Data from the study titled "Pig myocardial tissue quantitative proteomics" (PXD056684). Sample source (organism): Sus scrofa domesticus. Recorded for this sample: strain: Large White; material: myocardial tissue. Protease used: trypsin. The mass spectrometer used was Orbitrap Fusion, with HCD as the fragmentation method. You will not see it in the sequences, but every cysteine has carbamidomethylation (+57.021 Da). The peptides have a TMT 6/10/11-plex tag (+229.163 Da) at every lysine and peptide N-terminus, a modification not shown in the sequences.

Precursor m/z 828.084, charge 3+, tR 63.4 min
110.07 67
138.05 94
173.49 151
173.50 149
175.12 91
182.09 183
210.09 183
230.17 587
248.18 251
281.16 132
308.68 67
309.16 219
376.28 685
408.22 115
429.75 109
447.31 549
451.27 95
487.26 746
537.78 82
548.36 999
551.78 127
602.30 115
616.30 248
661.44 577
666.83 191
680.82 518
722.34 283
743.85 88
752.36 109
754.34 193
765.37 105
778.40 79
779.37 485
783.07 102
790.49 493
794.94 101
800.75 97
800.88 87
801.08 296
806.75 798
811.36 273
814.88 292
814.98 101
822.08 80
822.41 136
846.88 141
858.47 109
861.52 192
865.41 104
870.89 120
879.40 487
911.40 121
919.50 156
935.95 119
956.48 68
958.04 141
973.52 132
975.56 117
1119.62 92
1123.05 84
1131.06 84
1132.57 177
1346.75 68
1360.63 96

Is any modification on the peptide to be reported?
Yes, this peptide carries oxidation on M10.

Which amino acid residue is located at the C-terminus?
Lysine (K).

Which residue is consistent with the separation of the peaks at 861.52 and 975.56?
A residue mass of 114.04, that of asparagine (N), matches the observed gap of 114.04.

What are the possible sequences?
{"TERLEDEEEM[Oxidation]NAELTAK": "99%"}

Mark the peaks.
230.17,tag ion
308.68,b3^2+
376.28,y1
429.75,b5^2+
447.31,y2
487.26,b6^2+
548.36,y3
551.78,b7^2+
616.30,b8^2+
661.44,y4
680.82,b9^2+
754.34,b10^2+
790.49,y5
806.75,p-64^3+
811.36,b11^2+
822.08,p-18^3+
822.41,p-17^3+
846.88,b12^2+
861.52,y6
911.40,b13^2+
956.48,b6-17
973.52,b6
975.56,y7
1360.63,b9

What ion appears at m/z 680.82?
The ion at m/z 680.82 is b9^2+, corresponding to the first 9 residues (TERLEDEEE), charge 2+.

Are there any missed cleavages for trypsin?
Yes: after R3 (1 in all).